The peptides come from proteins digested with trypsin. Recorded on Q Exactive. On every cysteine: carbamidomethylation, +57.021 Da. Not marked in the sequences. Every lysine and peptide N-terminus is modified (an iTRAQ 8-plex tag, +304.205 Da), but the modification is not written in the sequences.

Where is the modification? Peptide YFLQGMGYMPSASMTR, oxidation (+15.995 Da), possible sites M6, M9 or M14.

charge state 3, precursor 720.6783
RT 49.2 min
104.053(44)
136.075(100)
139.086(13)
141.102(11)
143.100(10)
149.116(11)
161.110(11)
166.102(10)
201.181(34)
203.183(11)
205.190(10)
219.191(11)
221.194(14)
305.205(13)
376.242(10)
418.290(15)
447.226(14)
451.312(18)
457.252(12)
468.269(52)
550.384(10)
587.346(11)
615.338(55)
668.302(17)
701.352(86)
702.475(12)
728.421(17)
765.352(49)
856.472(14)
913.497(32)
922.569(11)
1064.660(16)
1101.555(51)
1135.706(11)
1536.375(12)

So it is M14: YFLQGMGYMPSASM(ox)TR. M14 fits y6 at 668.302 and y7 at 765.352; the alternative, M9, fails to. M14 fits y6 at 668.302, y7 at 765.352 and b7 at 1101.555; the alternative, M6, fails to.

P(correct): 0.99
Fragment matches:
- immonium Y, 136.075
- y7-CH4SO, 701.352
- b2, 615.338
- b1, 468.269
- b7, 1101.555
- y7, 765.352
- immonium M, 104.053
- b5, 913.497
- y6, 668.302
- b3, 728.421
- b4, 856.472
- a2, 587.346